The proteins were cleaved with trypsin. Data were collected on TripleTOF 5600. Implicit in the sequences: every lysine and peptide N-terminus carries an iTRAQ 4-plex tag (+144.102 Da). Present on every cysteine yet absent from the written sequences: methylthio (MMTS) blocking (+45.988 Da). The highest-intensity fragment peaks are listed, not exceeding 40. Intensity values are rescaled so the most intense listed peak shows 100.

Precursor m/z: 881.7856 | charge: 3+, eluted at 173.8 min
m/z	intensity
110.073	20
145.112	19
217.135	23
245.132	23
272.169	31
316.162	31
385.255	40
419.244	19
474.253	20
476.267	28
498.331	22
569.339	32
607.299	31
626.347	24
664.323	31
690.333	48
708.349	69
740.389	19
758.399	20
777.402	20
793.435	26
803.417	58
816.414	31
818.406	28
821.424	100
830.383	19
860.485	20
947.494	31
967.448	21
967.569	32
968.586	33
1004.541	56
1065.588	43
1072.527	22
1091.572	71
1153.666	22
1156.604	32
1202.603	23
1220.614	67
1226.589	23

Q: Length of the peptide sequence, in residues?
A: The peptide is 23 residues long.

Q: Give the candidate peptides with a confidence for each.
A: LAM[+15.9949]MTLPFASSLESGSYQAILPR
Posterior probability: 95%
Other candidates: none found

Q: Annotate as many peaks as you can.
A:
- 821.424: b6
- 1091.572: y10
- 708.349: b5
- 1220.614: y11
- 803.417: b6-H2O
- 1004.541: y9
- 690.333: b5-H2O
- 385.255: y3
- 272.169: y2
- 607.299: b4
- 316.162: int PFA
- 476.267: b3
- 793.435: a6
- 1202.603: y11-H2O
- 498.331: y4
- 860.485: y7